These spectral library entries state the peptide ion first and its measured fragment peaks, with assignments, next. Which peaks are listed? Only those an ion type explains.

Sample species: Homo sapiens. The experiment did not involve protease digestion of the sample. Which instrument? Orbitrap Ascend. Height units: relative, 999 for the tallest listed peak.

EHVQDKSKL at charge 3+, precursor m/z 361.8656
• 110.07(447) imm H
• 249.10(999) b2-H2O
• 260.20(83) y2
• 267.11(246) b2
• 347.23(109) y3
• 348.17(261) b3-H2O
• 350.70(89) y6-H2O²⁺
• 351.20(106) y6-NH3²⁺
• 366.18(101) b3
• 476.75(206) b8²⁺
• 590.35(170) y5
• 591.25(152) b5-H2O
• 954.53(284) y8
Match probability: 99%

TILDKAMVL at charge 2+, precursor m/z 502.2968
• 132.10(73) y1
• 187.14(999) a2
• 201.12(27) int. LD-CO
• 215.14(120) b2
• 229.12(23) int. LD
• 231.17(35) y2
• 302.15(21) int. AMV
• 357.21(26) int. LDK
• 428.25(66) int. LDKA
• 430.25(35) int. KAMV
• 553.33(20) b5-H2O
• 561.34(45) y5
• 624.37(51) b6-H2O
• 642.38(103) b6
• 658.36(372) y6-H2O
• 676.37(91) y6
• 771.44(41) y7-H2O
• 773.42(134) b7
• 789.45(590) y7
• 872.49(110) b8
Match probability: 99%

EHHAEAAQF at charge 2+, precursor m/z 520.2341
• 110.07(40) imm H
• 120.08(263) imm F
• 166.09(229) y1
• 200.10(48) int. AQ
• 209.10(35) int. HA
• 267.11(46) b2
• 276.13(182) y2-H2O
• 277.12(236) y2-NH3
• 293.62(34) b5-H2O²⁺
• 294.14(46) y2
• 348.16(38) y3-NH3
• 386.16(95) b3-H2O
• 404.17(83) b3
• 409.18(40) int. HAEA
• 457.19(51) b4-H2O
• 475.21(71) b4
• 586.24(134) b5-H2O
• 604.25(149) b5
• 647.29(60) a6
• 657.28(489) b6-H2O
• 675.28(631) b6
• 718.33(151) a7
• 728.31(283) b7-H2O
• 746.32(999) b7
• 856.37(109) b8-H2O
• 874.38(474) b8
Match probability: 99%

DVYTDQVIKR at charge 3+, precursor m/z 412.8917
• 136.08(505) imm Y
• 175.12(151) y1
• 187.11(999) a2
• 215.10(59) b2
• 217.08(29) int. TD
• 237.12(160) int. YT-CO
• 244.09(27) int. DQ
• 265.12(49) int. YT
• 303.21(87) y2
• 322.22(50) y5²⁺
• 380.15(29) int. YTD
• 416.30(162) y3
• 508.21(41) int. YTDQ
• 515.37(141) y4
• 626.40(166) y5-NH3
• 643.42(203) y5
• 741.42(45) y6-NH3
• 758.45(733) y6
• 859.50(708) y7
• 1004.55(84) y8-H2O
• 1022.56(592) y8
Match probability: 99%

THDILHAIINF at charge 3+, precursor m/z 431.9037
• 120.08(378) imm F
• 239.11(54) b2
• 354.14(30) b3
• 467.23(22) b4
• 507.79(31) b9²⁺
• 580.31(91) b5
• 717.37(531) b6
• 788.41(999) b7
• 873.50(178) a8
• 901.49(332) b8
Match probability: 99%